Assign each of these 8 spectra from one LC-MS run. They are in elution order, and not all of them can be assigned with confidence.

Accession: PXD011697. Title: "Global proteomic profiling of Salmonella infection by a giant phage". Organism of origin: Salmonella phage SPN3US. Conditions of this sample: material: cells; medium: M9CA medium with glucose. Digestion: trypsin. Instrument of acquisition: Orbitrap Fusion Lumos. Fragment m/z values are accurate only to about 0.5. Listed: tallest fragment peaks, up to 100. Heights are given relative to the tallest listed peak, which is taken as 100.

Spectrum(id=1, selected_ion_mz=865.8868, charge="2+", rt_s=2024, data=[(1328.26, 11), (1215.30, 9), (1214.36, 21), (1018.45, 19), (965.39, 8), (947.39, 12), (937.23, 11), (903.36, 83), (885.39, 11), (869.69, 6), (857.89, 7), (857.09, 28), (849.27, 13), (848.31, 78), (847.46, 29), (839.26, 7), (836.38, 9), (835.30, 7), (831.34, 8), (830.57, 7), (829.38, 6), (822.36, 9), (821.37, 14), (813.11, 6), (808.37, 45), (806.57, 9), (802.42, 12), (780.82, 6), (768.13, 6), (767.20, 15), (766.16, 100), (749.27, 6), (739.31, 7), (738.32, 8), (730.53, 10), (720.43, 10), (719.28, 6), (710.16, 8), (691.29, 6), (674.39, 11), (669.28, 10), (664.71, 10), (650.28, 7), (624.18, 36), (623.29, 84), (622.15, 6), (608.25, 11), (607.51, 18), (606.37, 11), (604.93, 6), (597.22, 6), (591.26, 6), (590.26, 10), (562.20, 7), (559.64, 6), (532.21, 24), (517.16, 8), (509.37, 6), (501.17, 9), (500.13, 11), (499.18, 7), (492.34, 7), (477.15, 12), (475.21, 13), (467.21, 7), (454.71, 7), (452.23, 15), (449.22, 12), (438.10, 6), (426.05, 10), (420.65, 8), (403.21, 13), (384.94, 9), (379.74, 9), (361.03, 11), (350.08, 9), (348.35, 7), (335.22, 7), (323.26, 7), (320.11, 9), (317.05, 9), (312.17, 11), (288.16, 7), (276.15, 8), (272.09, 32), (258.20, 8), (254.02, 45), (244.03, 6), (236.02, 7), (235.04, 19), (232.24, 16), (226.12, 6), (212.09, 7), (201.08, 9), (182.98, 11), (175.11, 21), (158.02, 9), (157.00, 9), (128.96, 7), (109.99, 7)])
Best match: [Acetyl]-GTAMNPVDHPHGGGEGR
ID confidence: low
What each peak is: 766.16 is y8 or y15^2 | 903.36 is y9 | 254.02 is b3-18 | 272.09 is b3 | 857.09 is precursor-18^2 | 532.21 is y6 | 175.11 is y1 | 1018.45 is y10 | 232.24 is y2 | 452.23 is y9^2 | 403.21 is b4 | 475.21 is y5 | 947.39 is b9-18 | 500.13 is b5-17 | 885.39 is y9-18 | 361.03 is y3 | 182.98 is b2-18 | 664.71 is y13^2 | 730.53 is y14^2 | 669.28 is y7 | 158.02 is y1-17 | 157.00 is y1-18 | 201.08 is b2 | 965.39 is b9 | 517.16 is b5 | 109.99 is immonium H | 499.18 is b5-18 | 597.22 is b6-17 | 244.03 is a3 | 749.27 is y8-17

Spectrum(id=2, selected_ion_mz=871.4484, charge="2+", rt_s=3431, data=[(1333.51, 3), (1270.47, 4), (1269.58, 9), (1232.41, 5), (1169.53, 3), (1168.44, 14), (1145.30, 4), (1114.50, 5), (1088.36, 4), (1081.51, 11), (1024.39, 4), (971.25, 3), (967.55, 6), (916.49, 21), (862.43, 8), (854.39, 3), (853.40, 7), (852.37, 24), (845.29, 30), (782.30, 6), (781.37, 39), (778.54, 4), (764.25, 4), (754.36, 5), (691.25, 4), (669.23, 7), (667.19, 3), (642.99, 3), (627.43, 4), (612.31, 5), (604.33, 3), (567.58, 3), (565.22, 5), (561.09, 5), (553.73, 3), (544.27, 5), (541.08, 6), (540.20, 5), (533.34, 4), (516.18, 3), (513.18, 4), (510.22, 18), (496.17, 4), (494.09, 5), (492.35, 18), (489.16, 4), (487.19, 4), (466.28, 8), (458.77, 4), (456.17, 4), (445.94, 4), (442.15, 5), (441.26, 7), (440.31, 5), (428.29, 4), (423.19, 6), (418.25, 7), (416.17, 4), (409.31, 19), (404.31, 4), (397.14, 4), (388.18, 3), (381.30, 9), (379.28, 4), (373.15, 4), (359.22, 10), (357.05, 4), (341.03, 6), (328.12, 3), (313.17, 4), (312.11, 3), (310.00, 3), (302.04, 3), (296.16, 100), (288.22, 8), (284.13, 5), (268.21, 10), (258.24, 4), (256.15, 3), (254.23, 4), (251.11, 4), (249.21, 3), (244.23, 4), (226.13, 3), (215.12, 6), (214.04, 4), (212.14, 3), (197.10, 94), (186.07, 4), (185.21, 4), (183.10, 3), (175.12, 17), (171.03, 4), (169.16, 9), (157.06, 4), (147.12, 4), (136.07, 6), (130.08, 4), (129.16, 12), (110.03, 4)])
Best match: [Delta:H(2)C(2)]-IGVLTSGGDAPGM[Oxidation]NAAIR
ID confidence: fairly high
Precursor mass error: -0.4 ppm
Bonds covered: 11 of 17
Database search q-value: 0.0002
What each peak is: 296.16 is b3 | 197.10 is b2 | 845.29 is y8 | 916.49 is y9 | 409.31 is b4 | 492.35 is b5-18 | 510.22 is b5 | 175.12 is y1 | 359.22 is y3 | 268.21 is a3 | 381.30 is a4 | 169.16 is a2 | 288.22 is y2 | 862.43 is precursor-18^2 | 544.27 is y5 | 691.25 is y6 | 157.06 is y1-18 | 458.77 is y9^2 | 1333.51 is y14

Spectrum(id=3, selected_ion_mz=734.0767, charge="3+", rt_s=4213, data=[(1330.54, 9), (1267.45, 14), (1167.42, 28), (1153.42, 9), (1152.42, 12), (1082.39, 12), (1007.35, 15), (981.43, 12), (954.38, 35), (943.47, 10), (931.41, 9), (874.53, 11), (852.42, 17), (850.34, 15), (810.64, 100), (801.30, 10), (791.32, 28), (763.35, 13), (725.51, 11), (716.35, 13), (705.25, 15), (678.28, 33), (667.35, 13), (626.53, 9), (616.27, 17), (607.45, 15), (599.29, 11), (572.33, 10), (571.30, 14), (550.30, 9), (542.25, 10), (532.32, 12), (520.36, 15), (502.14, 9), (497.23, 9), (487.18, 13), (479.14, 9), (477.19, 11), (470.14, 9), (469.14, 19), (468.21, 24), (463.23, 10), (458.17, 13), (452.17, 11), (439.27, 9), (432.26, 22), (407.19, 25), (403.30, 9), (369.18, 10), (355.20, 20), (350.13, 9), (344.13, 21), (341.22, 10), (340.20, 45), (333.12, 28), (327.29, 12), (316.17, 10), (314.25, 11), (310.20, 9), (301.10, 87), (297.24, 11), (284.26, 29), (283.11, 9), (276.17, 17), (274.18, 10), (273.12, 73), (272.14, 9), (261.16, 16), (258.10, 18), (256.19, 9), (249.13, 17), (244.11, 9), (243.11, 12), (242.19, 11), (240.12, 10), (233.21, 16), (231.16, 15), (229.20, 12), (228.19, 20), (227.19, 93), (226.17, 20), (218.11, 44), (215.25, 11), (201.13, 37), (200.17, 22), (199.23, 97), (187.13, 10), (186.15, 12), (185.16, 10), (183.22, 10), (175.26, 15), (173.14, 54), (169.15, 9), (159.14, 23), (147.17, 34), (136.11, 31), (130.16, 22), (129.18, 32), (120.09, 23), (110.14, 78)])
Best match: IILLGAPGAGK[Carbamidomethyl]GTQAQFIMEK
ID confidence: low
What each peak is: 810.64 is y15^2 | 199.23 is a2 | 227.19 is b2 | 340.20 is b3 | 147.17 is y1 | 678.28 is b7 | 129.18 is y1-18 | 407.19 is y3 | 120.09 is immonium F | 432.26 is b10^2 | 258.10 is y2-18 | 276.17 is y2 | 520.36 is y4 | 667.35 is y5 | 1152.42 is y10 | 874.53 is y17^2 | 1153.42 is y10 13C

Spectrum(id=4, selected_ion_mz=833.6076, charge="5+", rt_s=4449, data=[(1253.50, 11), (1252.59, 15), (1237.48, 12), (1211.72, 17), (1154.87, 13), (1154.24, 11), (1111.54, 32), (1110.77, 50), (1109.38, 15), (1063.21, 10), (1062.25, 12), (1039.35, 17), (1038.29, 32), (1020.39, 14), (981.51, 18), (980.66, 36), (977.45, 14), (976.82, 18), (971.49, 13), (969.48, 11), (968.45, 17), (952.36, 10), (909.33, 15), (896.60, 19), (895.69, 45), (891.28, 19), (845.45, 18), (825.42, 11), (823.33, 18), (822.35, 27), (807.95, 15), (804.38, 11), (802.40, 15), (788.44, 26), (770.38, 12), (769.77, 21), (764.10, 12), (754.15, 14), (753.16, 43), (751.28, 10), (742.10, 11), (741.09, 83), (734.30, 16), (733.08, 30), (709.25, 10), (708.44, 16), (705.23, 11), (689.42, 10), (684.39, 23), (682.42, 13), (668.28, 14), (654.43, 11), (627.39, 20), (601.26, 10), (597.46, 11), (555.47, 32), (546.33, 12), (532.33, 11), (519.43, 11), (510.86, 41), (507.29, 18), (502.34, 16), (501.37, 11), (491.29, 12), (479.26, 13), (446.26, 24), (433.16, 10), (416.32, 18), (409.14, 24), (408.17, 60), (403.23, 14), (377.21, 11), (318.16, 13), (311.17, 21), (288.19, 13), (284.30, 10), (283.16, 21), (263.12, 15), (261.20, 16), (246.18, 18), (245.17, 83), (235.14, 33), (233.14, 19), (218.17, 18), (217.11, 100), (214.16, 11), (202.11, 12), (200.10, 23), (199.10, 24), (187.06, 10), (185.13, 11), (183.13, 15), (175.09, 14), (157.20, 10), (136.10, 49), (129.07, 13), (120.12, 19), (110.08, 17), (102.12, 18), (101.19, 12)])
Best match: YPTAGSSSASEAQPFYVNSPYGITLAHNGNLTN[Deamidated]AHELRK
ID confidence: low
Competing matches: YPTAGSSSASEAQPFYVNSPYGITLAHN[Deamidated]GNLTNAHELRK - very low; YPTAGSSSASEAQPFYVNSPYGITLAHNGN[Deamidated]LTNAHELRK - very low
Too few site-determining ions to place the modification firmly.
What each peak is (first sequence): 217.11 is b4^2 | 741.09 is y20^3 or b15^2 | 1110.77 is y20^2 | 136.10 is immonium Y | 753.16 is y6 | 980.66 is y18^2 | 1038.29 is b11 | 822.35 is b9 | 627.39 is y11^2 | 891.28 is b10-18 | 120.12 is immonium F | 416.32 is y3 | 823.33 is b9 13C | 110.08 is immonium H | 1039.35 is b11 13C | 909.33 is b10 | 1109.38 is b12 | 1020.39 is b11-18 | 754.15 is y6 13C | 682.42 is y5 | 1237.48 is b13 | 1062.25 is y19^2 | 1154.24 is y21^2 | 433.16 is b4 | 751.28 is b8

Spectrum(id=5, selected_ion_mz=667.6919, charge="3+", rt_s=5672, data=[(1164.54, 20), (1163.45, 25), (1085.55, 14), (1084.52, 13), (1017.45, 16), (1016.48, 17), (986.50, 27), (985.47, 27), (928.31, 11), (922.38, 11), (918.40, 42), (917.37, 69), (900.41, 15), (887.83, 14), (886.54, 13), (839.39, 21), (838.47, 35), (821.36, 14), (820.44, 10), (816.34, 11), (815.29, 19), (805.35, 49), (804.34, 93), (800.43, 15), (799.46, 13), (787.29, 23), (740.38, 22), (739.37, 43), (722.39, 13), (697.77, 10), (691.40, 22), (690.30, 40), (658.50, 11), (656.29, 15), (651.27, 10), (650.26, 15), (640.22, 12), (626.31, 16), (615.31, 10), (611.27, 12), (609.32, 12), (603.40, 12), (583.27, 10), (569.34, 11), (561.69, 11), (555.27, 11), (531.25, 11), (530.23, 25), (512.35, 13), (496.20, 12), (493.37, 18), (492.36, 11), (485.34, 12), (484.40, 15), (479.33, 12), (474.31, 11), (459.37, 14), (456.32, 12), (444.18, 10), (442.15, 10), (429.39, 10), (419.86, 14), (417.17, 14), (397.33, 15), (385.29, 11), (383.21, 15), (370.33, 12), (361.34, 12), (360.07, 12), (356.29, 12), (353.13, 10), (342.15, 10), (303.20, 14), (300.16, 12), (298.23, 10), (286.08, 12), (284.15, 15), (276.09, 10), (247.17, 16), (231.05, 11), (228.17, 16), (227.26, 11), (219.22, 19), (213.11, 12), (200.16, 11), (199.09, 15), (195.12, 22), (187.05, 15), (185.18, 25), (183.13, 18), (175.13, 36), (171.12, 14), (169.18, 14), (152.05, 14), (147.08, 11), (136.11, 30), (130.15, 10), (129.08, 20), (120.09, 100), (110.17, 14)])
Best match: [Delta:H(2)C(2)]-EKLDNLVFVINC[Carbamidomethyl]NLQR
ID confidence: medium
What each peak is: 120.09 is immonium F | 804.34 is y6 | 917.37 is y7 | 805.35 is y6 13C | 739.37 is b6 | 918.40 is y7 13C | 690.30 is y5 | 175.13 is y1 | 838.47 is b7 | 985.47 is b8 | 530.23 is y4 | 787.29 is y6-17 | 740.38 is b6 13C | 691.40 is y5 13C | 839.39 is b7 13C | 493.37 is b8^2 | 1016.48 is y8 | 626.31 is b5 | 900.41 is y7-17 | 656.29 is b11^2 | 284.15 is b2 | 199.09 is b3^2 | 419.86 is b7^2 | 303.20 is y2 | 821.36 is b7-17 | 1084.52 is b9 | 286.08 is y2-17 | 370.33 is b6^2 | 531.25 is y4 13C | 820.44 is b7-18

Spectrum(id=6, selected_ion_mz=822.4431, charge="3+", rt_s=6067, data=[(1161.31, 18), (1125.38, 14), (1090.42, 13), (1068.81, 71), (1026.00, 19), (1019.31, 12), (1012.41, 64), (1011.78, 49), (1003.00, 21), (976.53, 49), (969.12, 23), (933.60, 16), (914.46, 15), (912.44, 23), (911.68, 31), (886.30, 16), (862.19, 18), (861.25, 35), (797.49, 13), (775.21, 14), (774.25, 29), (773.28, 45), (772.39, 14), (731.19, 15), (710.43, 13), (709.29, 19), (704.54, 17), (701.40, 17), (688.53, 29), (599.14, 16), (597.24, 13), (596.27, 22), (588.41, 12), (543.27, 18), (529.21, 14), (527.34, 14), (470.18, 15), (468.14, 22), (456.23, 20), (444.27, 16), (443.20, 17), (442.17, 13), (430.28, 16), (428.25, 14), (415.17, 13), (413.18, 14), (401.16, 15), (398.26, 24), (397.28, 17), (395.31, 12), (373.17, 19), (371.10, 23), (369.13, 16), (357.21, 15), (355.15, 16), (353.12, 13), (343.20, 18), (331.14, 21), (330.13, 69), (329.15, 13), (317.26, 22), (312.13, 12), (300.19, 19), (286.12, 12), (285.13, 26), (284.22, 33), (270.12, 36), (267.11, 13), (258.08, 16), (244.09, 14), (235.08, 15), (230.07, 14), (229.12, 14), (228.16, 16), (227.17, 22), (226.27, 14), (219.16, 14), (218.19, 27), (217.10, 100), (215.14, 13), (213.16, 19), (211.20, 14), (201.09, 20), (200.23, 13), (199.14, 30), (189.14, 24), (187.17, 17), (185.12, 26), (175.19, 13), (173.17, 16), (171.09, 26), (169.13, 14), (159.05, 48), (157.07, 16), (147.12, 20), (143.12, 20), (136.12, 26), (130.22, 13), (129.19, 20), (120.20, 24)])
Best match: SEIIAETGAGQ[Deamidated]HGVASALASALLGLK
ID confidence: medium
What each peak is: 217.10 is b2 | 1068.81 is y23^2 | 330.13 is b3 | 1012.41 is y22^2 | 976.53 is y21^2 | 159.05 is y3^2 | 861.25 is y19^2 | 199.14 is b2-18 | 189.14 is a2 | 317.26 is y3 | 147.12 is y1 | 543.27 is y5 | 704.54 is y15^2 | 443.20 is b4 | 701.40 is y7 | 430.28 is y4 | 772.39 is y8 | 1125.38 is y24^2 | 797.49 is y17^2 | 312.13 is b3-18

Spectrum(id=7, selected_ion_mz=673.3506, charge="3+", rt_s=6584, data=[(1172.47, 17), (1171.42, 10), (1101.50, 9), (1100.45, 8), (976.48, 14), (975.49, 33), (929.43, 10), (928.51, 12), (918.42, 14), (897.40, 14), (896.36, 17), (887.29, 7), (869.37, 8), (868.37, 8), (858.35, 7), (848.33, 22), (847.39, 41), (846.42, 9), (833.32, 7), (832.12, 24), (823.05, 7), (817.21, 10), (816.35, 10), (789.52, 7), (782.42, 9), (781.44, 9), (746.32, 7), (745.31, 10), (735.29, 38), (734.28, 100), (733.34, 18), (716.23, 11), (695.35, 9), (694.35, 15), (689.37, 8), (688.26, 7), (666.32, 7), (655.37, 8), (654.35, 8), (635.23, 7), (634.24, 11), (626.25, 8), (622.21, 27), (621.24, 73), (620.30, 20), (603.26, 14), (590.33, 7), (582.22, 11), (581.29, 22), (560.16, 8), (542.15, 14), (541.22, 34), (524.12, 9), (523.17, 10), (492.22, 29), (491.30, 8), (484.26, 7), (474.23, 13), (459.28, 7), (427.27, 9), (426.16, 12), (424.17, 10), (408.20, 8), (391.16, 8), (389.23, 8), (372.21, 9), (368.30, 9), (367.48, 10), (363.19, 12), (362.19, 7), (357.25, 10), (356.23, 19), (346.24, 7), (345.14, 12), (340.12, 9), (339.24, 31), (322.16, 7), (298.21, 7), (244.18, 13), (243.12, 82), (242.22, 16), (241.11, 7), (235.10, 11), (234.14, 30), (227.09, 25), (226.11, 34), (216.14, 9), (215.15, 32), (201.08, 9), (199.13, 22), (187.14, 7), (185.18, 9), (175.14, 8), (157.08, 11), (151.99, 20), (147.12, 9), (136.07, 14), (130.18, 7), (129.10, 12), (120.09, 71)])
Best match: LELPQLSDFGALLEEQ[Deamidated]SK
ID confidence: high
Precursor mass error: +2.2 ppm
Bonds covered: 15 of 17
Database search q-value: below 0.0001
What each peak is: 734.28 is y6 | 243.12 is b2 | 621.24 is y5 | 120.09 is immonium F | 847.39 is y7 | 735.29 is y6 13C | 975.49 is y9 | 215.15 is a2 | 234.14 is y2 | 492.22 is y4 | 622.21 is y5 13C | 832.12 is y15^2 | 581.29 is b5 | 848.33 is y7 13C | 356.23 is b3 | 896.36 is b8 | 694.35 is b6 | 603.26 is y5-18 | 918.42 is y8 | 976.48 is y9 13C | 474.23 is y4-18 | 345.14 is y3-18 | 129.10 is y1-18 | 363.19 is y3 | 582.22 is b5 13C | 424.17 is y7^2 | 147.12 is y1 | 781.44 is b7 | 1100.45 is b10 | 823.05 is y15-18^2

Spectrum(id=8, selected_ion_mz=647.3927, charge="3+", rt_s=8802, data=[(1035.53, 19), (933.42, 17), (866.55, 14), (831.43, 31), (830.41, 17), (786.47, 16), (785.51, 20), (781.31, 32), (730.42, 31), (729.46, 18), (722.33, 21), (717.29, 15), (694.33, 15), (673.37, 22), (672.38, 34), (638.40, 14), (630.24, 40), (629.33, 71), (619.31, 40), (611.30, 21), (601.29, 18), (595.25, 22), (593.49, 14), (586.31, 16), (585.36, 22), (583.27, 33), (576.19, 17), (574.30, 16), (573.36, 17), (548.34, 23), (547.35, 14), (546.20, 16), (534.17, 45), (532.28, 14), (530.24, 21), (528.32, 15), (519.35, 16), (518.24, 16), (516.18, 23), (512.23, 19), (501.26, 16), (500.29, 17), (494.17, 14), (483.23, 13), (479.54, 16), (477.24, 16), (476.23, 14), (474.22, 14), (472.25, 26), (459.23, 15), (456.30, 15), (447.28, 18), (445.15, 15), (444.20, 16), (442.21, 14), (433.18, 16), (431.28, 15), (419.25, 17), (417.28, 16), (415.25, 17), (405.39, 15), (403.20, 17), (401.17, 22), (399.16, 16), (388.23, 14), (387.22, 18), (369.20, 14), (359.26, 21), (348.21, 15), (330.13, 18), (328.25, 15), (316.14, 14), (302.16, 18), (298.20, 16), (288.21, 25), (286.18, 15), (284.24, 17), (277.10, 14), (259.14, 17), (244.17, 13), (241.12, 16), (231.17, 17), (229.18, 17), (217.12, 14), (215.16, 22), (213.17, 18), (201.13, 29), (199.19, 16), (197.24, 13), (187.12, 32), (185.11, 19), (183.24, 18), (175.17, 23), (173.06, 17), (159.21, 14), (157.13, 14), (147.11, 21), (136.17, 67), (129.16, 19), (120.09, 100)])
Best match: ETAIIGGGIASALLSLALLR selected as M+1
ID confidence: high
Bonds covered: 11 of 19
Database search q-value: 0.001
What each peak is: 672.38 is y6 | 472.25 is y4 | 288.21 is y2 | 175.17 is y1 | 585.36 is y5 or b6 | 401.17 is y3 | 785.51 is y7 | 302.16 is b3 | 415.25 is b4 | 231.17 is b2 | 528.32 is b5 | 442.21 is b10^2